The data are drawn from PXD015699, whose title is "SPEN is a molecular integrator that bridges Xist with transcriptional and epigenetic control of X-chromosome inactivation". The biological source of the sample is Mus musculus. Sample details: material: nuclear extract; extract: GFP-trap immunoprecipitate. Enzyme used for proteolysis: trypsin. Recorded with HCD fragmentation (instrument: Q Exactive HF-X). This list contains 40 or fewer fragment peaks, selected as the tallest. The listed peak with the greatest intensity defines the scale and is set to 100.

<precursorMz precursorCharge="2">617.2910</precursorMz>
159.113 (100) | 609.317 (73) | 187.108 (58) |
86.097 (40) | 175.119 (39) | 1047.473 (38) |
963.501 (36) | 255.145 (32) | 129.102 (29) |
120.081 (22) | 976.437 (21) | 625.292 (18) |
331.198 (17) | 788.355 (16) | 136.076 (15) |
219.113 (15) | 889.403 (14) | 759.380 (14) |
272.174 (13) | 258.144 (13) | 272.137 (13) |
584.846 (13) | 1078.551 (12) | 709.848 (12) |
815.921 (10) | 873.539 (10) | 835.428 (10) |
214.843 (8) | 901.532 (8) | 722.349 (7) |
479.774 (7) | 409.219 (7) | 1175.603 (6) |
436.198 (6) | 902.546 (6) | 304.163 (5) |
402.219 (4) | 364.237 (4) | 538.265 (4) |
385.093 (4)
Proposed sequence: SVASTYSEFSR
ID confidence: 99%
Modified residues: none
Elemental formula: C53H80N14O20
Theoretical neutral mass: 1232.5673 Da
Precursor error: +0.1 ppm
Backbone bonds with an ion: 8 of 10
Protein match: Protein regulator of cytokinesis 1 (Prc1, Q99K43)
Location: 571-581
Protein's organism: Mus musculus
Measured neutral mass: 1232.567 Da
Order not shown by the fragments: S1-V2, F9-S10
Assigned peaks: 175.119 y1, 409.219 y3, 538.265 y4, 625.292 y5, 788.355 y6, 889.403 y7, 976.437 y8, 1047.473 y9, 187.108 b2, 258.144 b3, 436.198 y7-H2O^2+, 159.113 a2, 120.081 imm(F), 136.076 imm(Y)